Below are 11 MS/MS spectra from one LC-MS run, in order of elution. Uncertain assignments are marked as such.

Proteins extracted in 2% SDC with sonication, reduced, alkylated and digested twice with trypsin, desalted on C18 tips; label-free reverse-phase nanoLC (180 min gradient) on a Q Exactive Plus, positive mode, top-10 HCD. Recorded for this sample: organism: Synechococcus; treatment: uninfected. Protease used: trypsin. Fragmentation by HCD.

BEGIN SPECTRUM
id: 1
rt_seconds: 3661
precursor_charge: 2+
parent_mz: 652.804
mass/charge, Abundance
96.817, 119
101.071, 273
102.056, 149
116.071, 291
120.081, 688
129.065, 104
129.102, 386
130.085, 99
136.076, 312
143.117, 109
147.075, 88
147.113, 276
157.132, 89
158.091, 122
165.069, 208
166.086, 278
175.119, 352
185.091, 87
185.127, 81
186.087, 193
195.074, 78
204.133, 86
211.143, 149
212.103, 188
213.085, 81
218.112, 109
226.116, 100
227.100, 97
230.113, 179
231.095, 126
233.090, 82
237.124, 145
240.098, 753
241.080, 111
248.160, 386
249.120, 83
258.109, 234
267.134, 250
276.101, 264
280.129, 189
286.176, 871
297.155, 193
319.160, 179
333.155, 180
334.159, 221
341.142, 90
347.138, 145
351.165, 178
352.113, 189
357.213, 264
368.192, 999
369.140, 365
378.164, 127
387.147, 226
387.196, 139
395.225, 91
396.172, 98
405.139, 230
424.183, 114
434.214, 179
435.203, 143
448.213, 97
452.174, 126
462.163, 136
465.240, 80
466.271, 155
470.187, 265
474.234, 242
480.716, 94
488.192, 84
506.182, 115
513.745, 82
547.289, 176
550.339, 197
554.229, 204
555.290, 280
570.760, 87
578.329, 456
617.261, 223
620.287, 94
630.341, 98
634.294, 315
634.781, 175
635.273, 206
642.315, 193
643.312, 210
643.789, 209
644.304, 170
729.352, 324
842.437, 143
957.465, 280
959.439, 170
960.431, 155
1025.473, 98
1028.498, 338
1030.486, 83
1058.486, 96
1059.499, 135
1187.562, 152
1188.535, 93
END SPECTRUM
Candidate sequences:
1) M(ox)QADLSSPAPDR at M+1, 90%
PTMs: oxidation on M1 | Formula: C52H86N16O21S
Fragment matches: [(175.119, "y_1"), (387.196, "y_3"), (555.290, "y_5"), (642.315, "y_6"), (729.352, "y_7"), (842.437, "y_8"), (957.465, "y_9"), (1028.498, "y_10"), (276.101, "b_2"), (347.138, "b_3"), (462.163, "b_4"), (158.091, "y_1-NH3"), (212.103, "b_2-CH4SO"), (643.789, "p-NH3(2+)"), (101.071, "Imm-Q")]

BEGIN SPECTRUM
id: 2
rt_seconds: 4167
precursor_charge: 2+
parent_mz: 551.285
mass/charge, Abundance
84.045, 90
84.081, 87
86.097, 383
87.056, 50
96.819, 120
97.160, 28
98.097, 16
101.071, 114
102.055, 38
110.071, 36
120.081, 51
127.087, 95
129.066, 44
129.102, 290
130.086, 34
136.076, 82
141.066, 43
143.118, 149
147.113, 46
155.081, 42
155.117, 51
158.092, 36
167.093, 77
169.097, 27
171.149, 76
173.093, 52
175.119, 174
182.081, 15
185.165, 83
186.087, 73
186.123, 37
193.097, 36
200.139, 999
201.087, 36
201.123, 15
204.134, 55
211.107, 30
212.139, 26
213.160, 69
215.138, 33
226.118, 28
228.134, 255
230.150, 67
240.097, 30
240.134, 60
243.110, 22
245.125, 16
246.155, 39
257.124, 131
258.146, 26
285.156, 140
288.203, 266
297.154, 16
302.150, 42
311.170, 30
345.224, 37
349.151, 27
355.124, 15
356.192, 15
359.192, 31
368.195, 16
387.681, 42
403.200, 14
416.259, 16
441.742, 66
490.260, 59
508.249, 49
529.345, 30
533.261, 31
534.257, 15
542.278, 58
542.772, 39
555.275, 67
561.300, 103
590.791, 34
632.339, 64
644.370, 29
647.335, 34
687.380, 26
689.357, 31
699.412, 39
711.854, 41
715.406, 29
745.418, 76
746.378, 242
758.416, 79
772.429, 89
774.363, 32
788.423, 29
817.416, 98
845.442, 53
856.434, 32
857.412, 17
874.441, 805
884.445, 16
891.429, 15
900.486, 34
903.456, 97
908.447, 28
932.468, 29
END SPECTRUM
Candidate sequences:
1) (cam)-GLGAGQASDLR, 55%
Fragment matches: [(175.119, "y_1"), (288.203, "y_2"), (490.260, "y_4"), (561.300, "y_5"), (689.357, "y_6"), (746.378, "y_7"), (817.416, "y_8"), (874.441, "y_9"), (228.134, "b_2"), (285.156, "b_3"), (356.192, "b_4"), (158.092, "y_1-NH3"), (856.434, "y_9-H2O"), (857.412, "y_9-NH3"), (87.056, "a_1"), (200.139, "a_2"), (542.278, "p-H2O(2+)"), (542.772, "p-NH3(2+)"), (129.066, "int(GA)"), (186.087, "int(GQ)"), (257.124, "int(AGQ)"), (84.045, "Imm-Q-NH3"), (86.097, "Imm-L/I"), (101.071, "Imm-Q")]

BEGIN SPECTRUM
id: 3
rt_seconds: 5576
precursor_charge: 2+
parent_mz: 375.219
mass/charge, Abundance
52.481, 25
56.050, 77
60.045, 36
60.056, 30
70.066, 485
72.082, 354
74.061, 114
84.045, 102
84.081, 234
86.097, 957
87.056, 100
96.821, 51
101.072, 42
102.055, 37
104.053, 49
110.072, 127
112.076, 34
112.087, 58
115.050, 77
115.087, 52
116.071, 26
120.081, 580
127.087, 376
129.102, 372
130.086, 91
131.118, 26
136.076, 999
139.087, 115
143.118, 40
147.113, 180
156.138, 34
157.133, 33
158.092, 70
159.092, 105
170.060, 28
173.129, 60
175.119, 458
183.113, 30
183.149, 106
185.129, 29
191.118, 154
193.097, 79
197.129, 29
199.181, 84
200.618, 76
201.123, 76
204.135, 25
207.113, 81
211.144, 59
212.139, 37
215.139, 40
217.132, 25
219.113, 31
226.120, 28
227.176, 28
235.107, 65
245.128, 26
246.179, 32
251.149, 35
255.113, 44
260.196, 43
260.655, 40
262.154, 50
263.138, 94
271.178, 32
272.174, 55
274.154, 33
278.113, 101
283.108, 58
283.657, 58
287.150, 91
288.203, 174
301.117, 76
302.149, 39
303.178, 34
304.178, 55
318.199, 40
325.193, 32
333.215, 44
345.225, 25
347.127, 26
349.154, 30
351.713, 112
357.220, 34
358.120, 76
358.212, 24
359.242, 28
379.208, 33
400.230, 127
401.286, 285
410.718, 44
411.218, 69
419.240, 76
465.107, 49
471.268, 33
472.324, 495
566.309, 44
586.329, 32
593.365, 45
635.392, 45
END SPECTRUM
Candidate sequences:
1) GGYALLR, 95%
PTMs: none | Formula: C34H56N10O9
Fragment matches: [(175.119, "y_1"), (288.203, "y_2"), (401.286, "y_3"), (472.324, "y_4"), (635.392, "y_5"), (318.199, "y_5(2+)"), (115.050, "b_2"), (278.113, "b_3"), (349.154, "b_4"), (158.092, "y_1-NH3"), (271.178, "y_2-NH3"), (87.056, "a_2"), (86.097, "Imm-L/I"), (112.087, "Imm-R-NH3"), (136.076, "Imm-Y")]

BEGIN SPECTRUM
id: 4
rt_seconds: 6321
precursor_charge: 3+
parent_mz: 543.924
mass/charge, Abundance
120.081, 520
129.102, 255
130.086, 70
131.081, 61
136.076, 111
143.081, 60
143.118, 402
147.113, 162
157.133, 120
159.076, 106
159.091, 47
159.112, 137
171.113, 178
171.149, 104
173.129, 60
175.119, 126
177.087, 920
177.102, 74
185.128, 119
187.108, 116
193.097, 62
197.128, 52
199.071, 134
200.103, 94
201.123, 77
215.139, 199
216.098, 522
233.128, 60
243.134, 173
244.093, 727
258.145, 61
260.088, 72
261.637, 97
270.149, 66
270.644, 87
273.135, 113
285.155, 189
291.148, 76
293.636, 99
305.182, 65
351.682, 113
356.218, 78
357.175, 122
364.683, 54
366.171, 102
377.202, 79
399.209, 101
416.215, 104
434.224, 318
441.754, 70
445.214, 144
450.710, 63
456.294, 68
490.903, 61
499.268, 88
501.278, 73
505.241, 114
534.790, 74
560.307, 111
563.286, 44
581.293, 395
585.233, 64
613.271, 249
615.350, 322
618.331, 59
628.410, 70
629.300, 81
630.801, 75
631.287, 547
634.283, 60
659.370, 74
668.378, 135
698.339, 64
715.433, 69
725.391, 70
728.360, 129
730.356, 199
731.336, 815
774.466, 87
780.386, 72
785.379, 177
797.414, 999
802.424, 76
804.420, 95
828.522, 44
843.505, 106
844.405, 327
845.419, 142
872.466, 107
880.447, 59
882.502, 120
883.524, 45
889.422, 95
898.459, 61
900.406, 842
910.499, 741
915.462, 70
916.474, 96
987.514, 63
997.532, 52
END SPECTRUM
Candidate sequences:
1) KPGTC(cam)SVN(deam)GFFGTEK, 90%
PTMs: carbamidomethylation on C5 and deamidation on N8 | Formula: C71H108N18O24S
Fragment matches: [(147.113, "y_1"), (377.202, "y_3"), (434.224, "y_4"), (581.293, "y_5"), (291.148, "y_5(2+)"), (728.360, "y_6"), (364.683, "y_6(2+)"), (785.379, "y_7"), (900.406, "y_8"), (450.710, "y_8(2+)"), (631.287, "b_6"), (730.356, "b_7"), (129.102, "y_1-H2O"), (130.086, "y_1-NH3"), (258.145, "y_2-H2O"), (416.215, "y_4-H2O"), (563.286, "y_5-H2O"), (613.271, "b_6-H2O"), (120.081, "Imm-F")]

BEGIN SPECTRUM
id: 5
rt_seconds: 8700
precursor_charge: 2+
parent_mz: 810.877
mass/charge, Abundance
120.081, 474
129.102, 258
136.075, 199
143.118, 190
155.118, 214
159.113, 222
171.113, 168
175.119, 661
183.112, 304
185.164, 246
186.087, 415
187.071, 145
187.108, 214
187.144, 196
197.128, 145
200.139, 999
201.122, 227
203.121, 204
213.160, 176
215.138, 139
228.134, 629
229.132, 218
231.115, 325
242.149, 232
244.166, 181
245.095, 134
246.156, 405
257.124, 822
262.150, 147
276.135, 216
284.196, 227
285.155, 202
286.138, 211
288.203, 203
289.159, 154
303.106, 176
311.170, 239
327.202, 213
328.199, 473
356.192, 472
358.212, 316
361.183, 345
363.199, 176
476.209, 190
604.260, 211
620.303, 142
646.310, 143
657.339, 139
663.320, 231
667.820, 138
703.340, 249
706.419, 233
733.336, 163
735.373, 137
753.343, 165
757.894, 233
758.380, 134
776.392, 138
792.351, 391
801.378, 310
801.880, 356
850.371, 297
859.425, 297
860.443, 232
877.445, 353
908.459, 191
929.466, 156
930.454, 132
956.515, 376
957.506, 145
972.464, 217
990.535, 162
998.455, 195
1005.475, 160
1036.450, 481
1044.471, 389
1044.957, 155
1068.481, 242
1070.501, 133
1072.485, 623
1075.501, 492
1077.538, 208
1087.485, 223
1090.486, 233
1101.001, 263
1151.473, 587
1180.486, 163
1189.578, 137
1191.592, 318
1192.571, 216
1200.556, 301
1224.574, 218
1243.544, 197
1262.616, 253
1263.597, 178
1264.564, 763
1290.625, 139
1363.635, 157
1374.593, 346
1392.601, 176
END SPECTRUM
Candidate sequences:
1) GGAAVLDWM(ox)VQDGER at M+1, 99%
PTMs: oxidation on M9 | Formula: C68H106N20O24S
Fragment matches: [(175.119, "y_1"), (361.183, "y_3"), (476.209, "y_4"), (703.340, "y_6"), (850.371, "y_7"), (1036.450, "y_8"), (1151.473, "y_9"), (1264.564, "y_10"), (1363.635, "y_11"), (186.087, "b_3"), (257.124, "b_4"), (356.192, "b_5"), (1087.485, "y_9-CH4SO"), (1200.556, "y_10-CH4SO"), (328.199, "a_5"), (801.378, "p-H2O(2+)"), (242.149, "int(AAV)"), (284.196, "int(AVL)"), (801.880, "p-H2O(2+)+i")]

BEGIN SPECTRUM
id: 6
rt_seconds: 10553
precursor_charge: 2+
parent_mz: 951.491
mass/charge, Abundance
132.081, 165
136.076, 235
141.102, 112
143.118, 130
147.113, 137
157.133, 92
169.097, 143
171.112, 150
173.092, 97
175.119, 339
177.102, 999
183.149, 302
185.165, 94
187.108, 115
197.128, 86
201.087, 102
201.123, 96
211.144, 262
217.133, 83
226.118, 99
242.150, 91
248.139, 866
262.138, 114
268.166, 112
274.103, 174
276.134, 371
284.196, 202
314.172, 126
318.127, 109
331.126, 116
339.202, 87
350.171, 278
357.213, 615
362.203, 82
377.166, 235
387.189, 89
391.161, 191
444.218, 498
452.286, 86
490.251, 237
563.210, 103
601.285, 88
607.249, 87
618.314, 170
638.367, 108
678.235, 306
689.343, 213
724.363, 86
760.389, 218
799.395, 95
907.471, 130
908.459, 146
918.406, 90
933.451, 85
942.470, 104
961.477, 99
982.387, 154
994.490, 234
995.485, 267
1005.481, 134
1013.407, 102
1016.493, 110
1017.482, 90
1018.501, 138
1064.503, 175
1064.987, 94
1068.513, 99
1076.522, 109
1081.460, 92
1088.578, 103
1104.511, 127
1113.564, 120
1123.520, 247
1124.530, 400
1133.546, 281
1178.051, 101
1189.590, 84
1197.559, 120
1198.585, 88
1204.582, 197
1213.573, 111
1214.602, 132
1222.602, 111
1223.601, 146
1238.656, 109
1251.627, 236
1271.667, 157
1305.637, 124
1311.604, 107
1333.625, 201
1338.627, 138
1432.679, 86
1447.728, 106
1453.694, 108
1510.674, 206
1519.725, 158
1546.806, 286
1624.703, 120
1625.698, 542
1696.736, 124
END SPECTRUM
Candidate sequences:
1) GLLVSVEAN(deam)GSVEEITQR, 90%
PTMs: deamidation on N9 | Formula: C80H136N22O31
Fragment matches: [(175.119, "y_1"), (1018.501, "y_9"), (1133.546, "y_10"), (1204.582, "y_11"), (1333.625, "y_12"), (1432.679, "y_13"), (1519.725, "y_14"), (171.112, "b_2"), (284.196, "b_3"), (452.286, "b_5-H2O"), (143.118, "a_2")]

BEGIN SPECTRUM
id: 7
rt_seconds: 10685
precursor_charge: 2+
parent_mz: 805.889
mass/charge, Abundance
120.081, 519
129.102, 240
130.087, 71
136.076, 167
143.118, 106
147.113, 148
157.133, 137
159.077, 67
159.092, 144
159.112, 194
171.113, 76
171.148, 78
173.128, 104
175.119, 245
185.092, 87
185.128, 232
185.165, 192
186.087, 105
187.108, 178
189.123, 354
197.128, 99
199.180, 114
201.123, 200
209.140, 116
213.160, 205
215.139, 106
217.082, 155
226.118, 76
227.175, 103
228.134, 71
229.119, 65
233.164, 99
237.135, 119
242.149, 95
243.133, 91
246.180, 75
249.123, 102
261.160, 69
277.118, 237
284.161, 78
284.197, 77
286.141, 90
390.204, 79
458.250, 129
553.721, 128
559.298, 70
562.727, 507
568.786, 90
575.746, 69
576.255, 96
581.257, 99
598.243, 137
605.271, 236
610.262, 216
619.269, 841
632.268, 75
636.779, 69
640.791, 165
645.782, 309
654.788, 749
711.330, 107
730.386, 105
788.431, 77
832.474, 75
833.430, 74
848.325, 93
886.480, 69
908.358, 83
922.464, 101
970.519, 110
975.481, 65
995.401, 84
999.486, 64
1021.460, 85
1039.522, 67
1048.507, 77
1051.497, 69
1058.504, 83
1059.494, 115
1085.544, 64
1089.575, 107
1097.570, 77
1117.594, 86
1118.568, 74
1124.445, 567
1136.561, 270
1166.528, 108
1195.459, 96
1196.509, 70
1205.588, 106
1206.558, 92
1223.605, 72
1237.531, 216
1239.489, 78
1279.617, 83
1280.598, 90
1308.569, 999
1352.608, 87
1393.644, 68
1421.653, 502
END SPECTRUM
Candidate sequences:
1) SESSDRADFELALVA at M+1, 99%
PTMs: none | Formula: C68H108N18O27
Fragment matches: [(189.123, "y_2"), (217.082, "b_2"), (995.401, "b_9"), (1124.445, "b_10"), (562.727, "b_10(2+)"), (1237.531, "b_11"), (619.269, "b_11(2+)"), (1308.569, "b_12"), (654.788, "b_12(2+)"), (1421.653, "b_13"), (711.330, "b_13(2+)"), (171.113, "y_2-H2O"), (284.197, "y_3-H2O"), (553.721, "b_10-H2O(2+)"), (610.262, "b_11-H2O(2+)"), (645.782, "b_12-H2O(2+)"), (157.133, "int(LA-CO)"), (185.128, "int(LA)"), (185.165, "int(LV-CO)"), (213.160, "int(LV)"), (215.139, "int(EL-CO)"), (243.133, "int(EL)"), (249.123, "int(FE-CO)"), (277.118, "int(FE)"), (390.204, "int(FEL)"), (120.081, "Imm-F")]

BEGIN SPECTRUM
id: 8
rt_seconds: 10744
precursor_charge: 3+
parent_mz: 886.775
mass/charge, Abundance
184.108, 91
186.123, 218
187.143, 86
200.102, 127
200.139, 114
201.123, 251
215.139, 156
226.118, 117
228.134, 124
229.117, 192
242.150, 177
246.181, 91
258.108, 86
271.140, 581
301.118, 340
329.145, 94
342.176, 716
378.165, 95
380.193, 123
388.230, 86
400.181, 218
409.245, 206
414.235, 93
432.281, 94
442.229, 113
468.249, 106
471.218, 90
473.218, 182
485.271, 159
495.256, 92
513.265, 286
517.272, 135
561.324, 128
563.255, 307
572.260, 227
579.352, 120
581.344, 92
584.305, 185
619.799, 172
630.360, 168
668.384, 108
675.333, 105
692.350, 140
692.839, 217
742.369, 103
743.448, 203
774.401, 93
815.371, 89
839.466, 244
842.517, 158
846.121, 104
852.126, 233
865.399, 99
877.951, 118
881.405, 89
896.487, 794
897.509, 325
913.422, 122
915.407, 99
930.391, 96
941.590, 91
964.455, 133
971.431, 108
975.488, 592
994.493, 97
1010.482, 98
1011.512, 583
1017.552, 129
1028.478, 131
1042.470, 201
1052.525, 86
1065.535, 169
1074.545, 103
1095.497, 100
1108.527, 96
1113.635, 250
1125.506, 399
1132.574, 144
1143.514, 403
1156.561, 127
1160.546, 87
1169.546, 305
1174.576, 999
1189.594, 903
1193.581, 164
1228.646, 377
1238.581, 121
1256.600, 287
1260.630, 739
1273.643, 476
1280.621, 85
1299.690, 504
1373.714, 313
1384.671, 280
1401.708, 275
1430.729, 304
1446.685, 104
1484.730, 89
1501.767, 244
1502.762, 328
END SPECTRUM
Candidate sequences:
1) DLGKPEGSEETIQVYDGPYGLYVK at M+1, 99%
PTMs: none | Formula: C120H181N27O41
Fragment matches: [(246.181, "y_2"), (409.245, "y_3"), (579.352, "y_5"), (839.466, "y_7"), (896.487, "y_8"), (1011.512, "y_9"), (1174.576, "y_10"), (1273.643, "y_11"), (1401.708, "y_12"), (229.117, "b_2"), (414.235, "b_4"), (913.422, "b_9"), (1042.470, "b_10"), (1143.514, "b_11"), (572.260, "b_11(2+)"), (1256.600, "b_12"), (1384.671, "b_13"), (692.839, "b_13(2+)"), (742.369, "b_14(2+)"), (881.405, "b_16(2+)"), (994.493, "y_9-NH3"), (1156.561, "y_10-H2O"), (692.350, "y_12-H2O(2+)"), (1125.506, "b_11-H2O"), (563.255, "b_11-H2O(2+)"), (1238.581, "b_12-H2O"), (619.799, "b_12-H2O(2+)"), (201.123, "a_2"), (378.165, "int(VYD)")]

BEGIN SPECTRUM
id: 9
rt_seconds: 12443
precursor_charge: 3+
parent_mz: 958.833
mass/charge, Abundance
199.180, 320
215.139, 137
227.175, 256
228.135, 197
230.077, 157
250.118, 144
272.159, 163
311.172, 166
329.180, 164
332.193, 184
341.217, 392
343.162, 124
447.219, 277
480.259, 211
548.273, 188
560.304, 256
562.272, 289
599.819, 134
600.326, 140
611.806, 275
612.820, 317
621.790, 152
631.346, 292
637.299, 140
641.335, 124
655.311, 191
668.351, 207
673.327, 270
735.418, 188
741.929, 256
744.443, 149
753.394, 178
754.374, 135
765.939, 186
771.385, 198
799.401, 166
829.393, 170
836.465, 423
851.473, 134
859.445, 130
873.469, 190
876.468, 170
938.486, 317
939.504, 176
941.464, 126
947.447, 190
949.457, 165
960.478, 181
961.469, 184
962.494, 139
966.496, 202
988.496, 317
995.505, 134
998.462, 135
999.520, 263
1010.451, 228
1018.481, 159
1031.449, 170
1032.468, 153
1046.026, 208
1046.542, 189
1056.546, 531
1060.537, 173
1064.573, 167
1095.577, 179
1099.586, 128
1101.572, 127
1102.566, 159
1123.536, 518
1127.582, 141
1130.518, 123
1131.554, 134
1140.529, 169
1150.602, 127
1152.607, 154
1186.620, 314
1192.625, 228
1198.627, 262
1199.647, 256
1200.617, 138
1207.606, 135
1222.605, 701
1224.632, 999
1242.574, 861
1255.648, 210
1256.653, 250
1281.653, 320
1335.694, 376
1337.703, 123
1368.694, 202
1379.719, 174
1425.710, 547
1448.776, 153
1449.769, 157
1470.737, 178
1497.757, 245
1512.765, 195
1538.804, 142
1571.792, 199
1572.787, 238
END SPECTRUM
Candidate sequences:
1) SVDASGHIENIVILGSGPAGYTAAIYAAR at M+1, 99%
PTMs: none | Formula: C127H201N35O41
Fragment matches: [(480.259, "y_4"), (735.418, "y_7"), (836.465, "y_8"), (999.520, "y_9"), (1056.546, "y_10"), (1127.582, "y_11"), (1224.632, "y_12"), (612.820, "y_12(2+)"), (1281.653, "y_13"), (641.335, "y_13(2+)"), (1368.694, "y_14"), (1425.710, "y_15"), (1538.804, "y_16"), (1010.451, "b_10"), (1123.536, "b_11"), (562.272, "b_11(2+)"), (1222.605, "b_12"), (611.806, "b_12(2+)"), (1335.694, "b_13"), (668.351, "b_13(2+)"), (1448.776, "b_14"), (753.394, "b_15(2+)"), (1207.606, "y_12-NH3"), (1198.627, "y_24-H2O(2+)"), (1449.769, "b_14+i")]

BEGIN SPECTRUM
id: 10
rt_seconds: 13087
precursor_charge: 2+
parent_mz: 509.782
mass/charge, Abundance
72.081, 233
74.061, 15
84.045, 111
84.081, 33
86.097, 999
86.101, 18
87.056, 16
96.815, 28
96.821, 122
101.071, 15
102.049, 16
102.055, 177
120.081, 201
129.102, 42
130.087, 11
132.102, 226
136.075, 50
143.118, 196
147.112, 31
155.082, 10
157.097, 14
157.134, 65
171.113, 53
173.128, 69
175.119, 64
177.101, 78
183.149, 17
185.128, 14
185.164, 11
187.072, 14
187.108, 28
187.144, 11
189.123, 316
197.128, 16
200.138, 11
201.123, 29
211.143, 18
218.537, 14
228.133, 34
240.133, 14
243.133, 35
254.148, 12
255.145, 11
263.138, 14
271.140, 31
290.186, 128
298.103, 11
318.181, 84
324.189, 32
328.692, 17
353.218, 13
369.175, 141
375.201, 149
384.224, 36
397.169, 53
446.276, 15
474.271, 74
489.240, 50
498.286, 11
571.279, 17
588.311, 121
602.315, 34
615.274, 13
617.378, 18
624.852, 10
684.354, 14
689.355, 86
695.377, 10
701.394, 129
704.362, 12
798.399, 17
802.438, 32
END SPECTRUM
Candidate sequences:
1) (cam)-FLGVNLEGL, 75%
Fragment matches: [(132.102, "y_1"), (189.123, "y_2"), (318.181, "b_2"), (375.201, "b_3"), (474.271, "b_4"), (588.311, "b_5"), (701.394, "b_6"), (171.113, "y_2-H2O"), (684.354, "y_7-NH3"), (571.279, "b_5-NH3"), (177.101, "a_1"), (290.186, "a_2"), (446.276, "a_4"), (129.102, "int(GV-CO)"), (157.097, "int(GV)"), (187.072, "int(EG)"), (200.138, "int(NL-CO)"), (228.133, "int(NL)"), (243.133, "int(LE)"), (271.140, "int(GVN)"), (384.224, "int(LGVN)"), (72.081, "Imm-V"), (84.045, "Imm-E-H2O"), (86.097, "Imm-L/I"), (87.056, "Imm-N"), (102.055, "Imm-E"), (120.081, "Imm-F")]

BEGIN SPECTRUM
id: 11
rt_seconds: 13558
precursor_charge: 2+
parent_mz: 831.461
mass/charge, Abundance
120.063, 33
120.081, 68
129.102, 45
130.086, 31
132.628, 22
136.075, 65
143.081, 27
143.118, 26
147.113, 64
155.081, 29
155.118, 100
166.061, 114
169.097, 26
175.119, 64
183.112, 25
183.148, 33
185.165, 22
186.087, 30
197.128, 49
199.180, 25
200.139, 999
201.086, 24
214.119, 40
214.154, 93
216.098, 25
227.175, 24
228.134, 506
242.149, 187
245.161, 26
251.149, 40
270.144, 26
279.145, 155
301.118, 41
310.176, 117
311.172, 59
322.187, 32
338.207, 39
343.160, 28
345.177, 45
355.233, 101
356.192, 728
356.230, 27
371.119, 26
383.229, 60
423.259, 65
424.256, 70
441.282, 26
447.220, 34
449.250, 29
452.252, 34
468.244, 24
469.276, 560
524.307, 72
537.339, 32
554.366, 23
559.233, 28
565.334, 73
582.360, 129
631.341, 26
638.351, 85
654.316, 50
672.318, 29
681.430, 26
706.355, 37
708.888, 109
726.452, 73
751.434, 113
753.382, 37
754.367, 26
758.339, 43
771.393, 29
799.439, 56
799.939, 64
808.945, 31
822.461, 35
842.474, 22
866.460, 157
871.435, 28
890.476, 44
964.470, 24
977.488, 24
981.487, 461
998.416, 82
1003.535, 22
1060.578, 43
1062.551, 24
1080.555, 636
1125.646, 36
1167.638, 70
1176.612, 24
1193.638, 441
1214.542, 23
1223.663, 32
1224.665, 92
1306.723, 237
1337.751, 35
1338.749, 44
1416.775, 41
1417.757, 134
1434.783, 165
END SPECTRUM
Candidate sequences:
1) (cam)-GIQLLVDDLNTLYK, 70%
Fragment matches: [(147.113, "y_1"), (310.176, "y_2"), (423.259, "y_3"), (524.307, "y_4"), (638.351, "y_5"), (751.434, "y_6"), (866.460, "y_7"), (981.487, "y_8"), (1080.555, "y_9"), (1193.638, "y_10"), (1306.723, "y_11"), (1434.783, "y_12"), (228.134, "b_2"), (356.192, "b_3"), (469.276, "b_4"), (582.360, "b_5"), (681.430, "b_6"), (129.102, "y_1-H2O"), (130.086, "y_1-NH3"), (964.470, "y_8-NH3"), (1062.551, "y_9-H2O"), (1176.612, "y_10-NH3"), (1416.775, "y_12-H2O"), (1417.757, "y_12-NH3"), (708.888, "y_12-H2O(2+)"), (452.252, "b_4-NH3"), (565.334, "b_5-NH3"), (200.139, "a_2"), (441.282, "a_4"), (554.366, "a_5"), (199.180, "int(LL-CO)"), (214.154, "int(IQ-CO)"), (216.098, "int(NT)"), (227.175, "int(LL)"), (242.149, "int(IQ)"), (343.160, "int(DLN)"), (355.233, "int(IQL)"), (136.075, "Imm-Y")]